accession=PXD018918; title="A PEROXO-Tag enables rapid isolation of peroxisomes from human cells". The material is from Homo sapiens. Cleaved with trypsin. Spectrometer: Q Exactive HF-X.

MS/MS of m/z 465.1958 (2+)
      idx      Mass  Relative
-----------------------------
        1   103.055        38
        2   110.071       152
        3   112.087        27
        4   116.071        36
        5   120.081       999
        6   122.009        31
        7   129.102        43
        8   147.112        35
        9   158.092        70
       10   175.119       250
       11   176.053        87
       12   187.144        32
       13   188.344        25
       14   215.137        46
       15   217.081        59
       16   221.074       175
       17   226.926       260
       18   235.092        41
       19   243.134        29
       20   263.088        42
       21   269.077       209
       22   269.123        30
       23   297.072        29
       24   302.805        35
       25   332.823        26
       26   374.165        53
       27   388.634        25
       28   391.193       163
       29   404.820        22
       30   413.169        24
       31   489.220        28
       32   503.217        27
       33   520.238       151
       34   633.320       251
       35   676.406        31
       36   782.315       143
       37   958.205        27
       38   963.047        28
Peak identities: 112.087 = imm R-NH3 | 120.081 = imm F | 158.092 = y1-NH3 | 175.119 = y1 | 215.137 = internal LE-CO | 217.081 = internal ES | 235.092 = internal C[Methylthio]L-CO | 243.134 = internal LE | 263.088 = internal C[Methylthio]L | 269.077 = a2 | 297.072 = b2 | 374.165 = y3-NH3 | 391.193 = y3 | 520.238 = y4 | 633.320 = y5 | 782.315 = y6
Proposed sequence: FC[Methylthio]LESER (confidence 0.90) / FC[Methylthio]LPC[Methylthio]VR (confidence 0.10)
Different peptides fit this precursor.
PTMs: methylthio (MMTS) blocking on C2 | Calculated mass: 928.3783 Da | Precursor mass error: -1.3 ppm | Share of listed intensity explained: 68% | Bonds covered: 5 of 6 | Protein match: Polyadenylate-binding protein-interacting protein 1 (PAIP1, Q9H074) | Species: Homo sapiens